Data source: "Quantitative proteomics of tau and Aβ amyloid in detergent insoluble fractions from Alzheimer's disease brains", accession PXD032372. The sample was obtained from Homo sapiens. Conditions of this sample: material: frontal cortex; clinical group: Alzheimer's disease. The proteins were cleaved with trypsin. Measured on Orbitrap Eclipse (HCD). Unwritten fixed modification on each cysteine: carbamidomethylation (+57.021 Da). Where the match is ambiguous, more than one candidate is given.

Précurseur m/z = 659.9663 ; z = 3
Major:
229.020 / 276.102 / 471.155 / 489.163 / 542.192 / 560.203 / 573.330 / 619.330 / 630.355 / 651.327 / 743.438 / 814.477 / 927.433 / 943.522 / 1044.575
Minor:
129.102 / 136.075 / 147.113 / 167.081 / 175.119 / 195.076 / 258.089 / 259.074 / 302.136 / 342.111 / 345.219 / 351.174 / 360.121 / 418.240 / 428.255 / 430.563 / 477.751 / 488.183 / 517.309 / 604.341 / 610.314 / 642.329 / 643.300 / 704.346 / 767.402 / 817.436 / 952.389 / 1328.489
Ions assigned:
m/z 136.075: imm Y
m/z 175.119: y1
m/z 351.174: b3
m/z 418.240: y4
m/z 517.309: y5
m/z 604.341: y6
m/z 767.402: y7
m/z 927.433: y8
m/z 952.389: b8
Match: VHNPCTENVCYSVGVSR
Probability correct: 0.90
PTMs: only the fixed ones
Theoretical neutral mass: 1976.8833 Da
Intensity explained: 11%
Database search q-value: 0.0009
Organism: Homo sapiens
Looks chimeric with: QM[Oxidation]TEAIGPSTIR, charge 2, m/z 660.33; its peaks: b2 276.102, y5 573.330, y6 630.355, y7 743.438, y8 814.477, y9 943.522